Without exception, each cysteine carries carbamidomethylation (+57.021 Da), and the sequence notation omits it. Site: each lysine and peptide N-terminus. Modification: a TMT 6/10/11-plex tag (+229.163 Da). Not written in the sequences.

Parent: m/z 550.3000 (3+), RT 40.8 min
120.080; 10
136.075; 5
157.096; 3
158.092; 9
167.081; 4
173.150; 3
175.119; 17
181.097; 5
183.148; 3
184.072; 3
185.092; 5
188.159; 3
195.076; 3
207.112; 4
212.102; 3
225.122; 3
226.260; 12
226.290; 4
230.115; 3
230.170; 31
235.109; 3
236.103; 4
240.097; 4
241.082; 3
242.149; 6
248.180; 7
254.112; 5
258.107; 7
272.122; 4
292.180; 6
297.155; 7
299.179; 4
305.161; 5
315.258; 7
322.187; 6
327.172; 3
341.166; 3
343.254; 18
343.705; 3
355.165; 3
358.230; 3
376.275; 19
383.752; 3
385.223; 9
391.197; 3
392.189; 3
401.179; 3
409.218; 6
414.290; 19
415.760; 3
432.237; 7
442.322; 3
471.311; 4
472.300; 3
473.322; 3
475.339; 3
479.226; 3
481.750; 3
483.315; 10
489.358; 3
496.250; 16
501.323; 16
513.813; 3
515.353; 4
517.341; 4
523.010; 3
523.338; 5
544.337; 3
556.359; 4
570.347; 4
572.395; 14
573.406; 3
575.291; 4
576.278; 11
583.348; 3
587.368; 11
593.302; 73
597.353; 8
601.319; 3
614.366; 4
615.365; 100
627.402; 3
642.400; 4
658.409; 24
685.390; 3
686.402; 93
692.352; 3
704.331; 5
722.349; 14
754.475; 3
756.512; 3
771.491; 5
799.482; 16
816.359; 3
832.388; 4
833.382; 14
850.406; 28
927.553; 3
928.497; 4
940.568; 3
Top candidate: LASNALQEPSSFR - 0.99
Mods: only the fixed ones
Formula: C69[13C]4H118N19[15N]O23
Precursor error: -0.1 ppm
Intensity explained: 73%
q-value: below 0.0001
Protein match: 3'-5' RNA helicase YTHDC2 (YTHDC2, Q9H6S0)
Measured neutral mass: 1647.878 Da
Peak identities: 615.365 is b4 | 686.402 is b5 | 593.302 is y5 | 230.170 is tag ion | 850.406 is y7 | 658.409 is a5 | 414.290 is b2 | 343.254 is b1 | 175.119 is y1 | 496.250 is y4 | 501.323 is b3 | 799.482 is b6 | 722.349 is y6 | 833.382 is y7-NH3 | 587.368 is a4 | 576.278 is y5-NH3 | 120.080 is immonium F | 483.315 is b3-H2O | 158.092 is y1-NH3 | 597.353 is b4-H2O | 258.107 is int(QE) | 315.258 is a1 | 297.155 is y5²⁺ | 242.149 is int(LQ) | 409.218 is y3 | 322.187 is y2 | 185.092 is int(PS) | 305.161 is y2-NH3 | 254.112 is int(PSS-H2O) | 771.491 is a6 | 704.331 is y6-H2O | 207.112 is int(SF-CO) | 167.081 is int(PS-H2O) | 240.097 is int(QE-H2O) | 575.291 is y5-H2O | 272.122 is int(PSS) | 832.388 is y7-H2O | 392.189 is y3-NH3 | 927.553 is b7 | 479.226 is y4-NH3 | 157.096 is int(PS-CO) | 235.109 is int(SF) | 230.115 is int(QE-CO)

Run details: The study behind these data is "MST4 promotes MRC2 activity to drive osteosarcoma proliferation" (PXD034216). Biological source: Homo sapiens. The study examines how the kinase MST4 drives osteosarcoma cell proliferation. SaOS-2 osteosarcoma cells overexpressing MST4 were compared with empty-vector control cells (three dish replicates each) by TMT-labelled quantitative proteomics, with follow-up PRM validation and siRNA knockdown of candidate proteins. Recorded for this sample: strain: SaOS-2; material: osteosarcoma cells; tmt mix: MST4 overexpression and empty vector control, three replicates each. For digestion, trypsin was used. Setup: Orbitrap Fusion, HCD.